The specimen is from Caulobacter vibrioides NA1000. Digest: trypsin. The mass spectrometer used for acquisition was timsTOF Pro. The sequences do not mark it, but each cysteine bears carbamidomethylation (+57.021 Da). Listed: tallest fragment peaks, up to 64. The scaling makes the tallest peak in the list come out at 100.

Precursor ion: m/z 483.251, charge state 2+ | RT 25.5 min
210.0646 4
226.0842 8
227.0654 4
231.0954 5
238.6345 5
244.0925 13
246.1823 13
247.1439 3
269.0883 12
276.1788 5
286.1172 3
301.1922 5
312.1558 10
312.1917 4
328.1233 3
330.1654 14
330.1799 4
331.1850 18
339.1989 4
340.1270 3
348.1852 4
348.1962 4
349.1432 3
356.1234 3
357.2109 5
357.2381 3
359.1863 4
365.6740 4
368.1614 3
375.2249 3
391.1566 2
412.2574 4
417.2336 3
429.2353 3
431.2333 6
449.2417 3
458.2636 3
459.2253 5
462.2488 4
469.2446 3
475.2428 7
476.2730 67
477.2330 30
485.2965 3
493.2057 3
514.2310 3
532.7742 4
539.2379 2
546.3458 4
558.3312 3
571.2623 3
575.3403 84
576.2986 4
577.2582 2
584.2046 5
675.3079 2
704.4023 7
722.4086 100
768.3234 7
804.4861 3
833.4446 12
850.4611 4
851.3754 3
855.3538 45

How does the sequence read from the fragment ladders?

The precursor has m/z 483.251 and charge 2+, which gives a neutral mass of 964.487 Da.

y series, reading in from the C-terminus, initial value water plus a proton (19.018):
y2 246.1823: +227.1645 = perhaps K + V (order unknown)
y3 375.2249: +129.0426 = E
y4 476.2730: +101.0481 = T
y5 575.3403: +99.0673 = V
y6 722.4086: +147.0683 = F
y7 850.4611: +128.0525 = Q
Subtract the last y ion from the whole peptide (MH+): 115.03 = D

b series, reading in from the N-terminus, initial value a proton (1.007):
b2 244.0925: +243.0852 = perhaps D + Q, or E + N, or G + W (order unknown)
b3 391.1566: +147.0641 = F

What the steps support is DQFVTE[227.1645]; they leave the rest open.

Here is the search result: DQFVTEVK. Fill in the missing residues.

- VK: calculated 227.163, observed 227.1645
The whole peptide comes to 964.487 Da, against 964.487 measured.

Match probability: 0.99
Fragment annotation:
y2 246.1823
y3 375.2249
y4 476.2730
y5 575.3403
y6 722.4086
y7 850.4611
b2 244.0925
b3 391.1566
y3-H2O 357.2109
y4-H2O 458.2636
y6-H2O 704.4023
y7-NH3 833.4446
b2-H2O 226.0842
b2-NH3 227.0654
internal TE 231.0954
internal FV 247.1439
internal VTE-H2O 312.1558
internal VTE 330.1654
internal VTEV 429.2353
internal FVTE 477.2330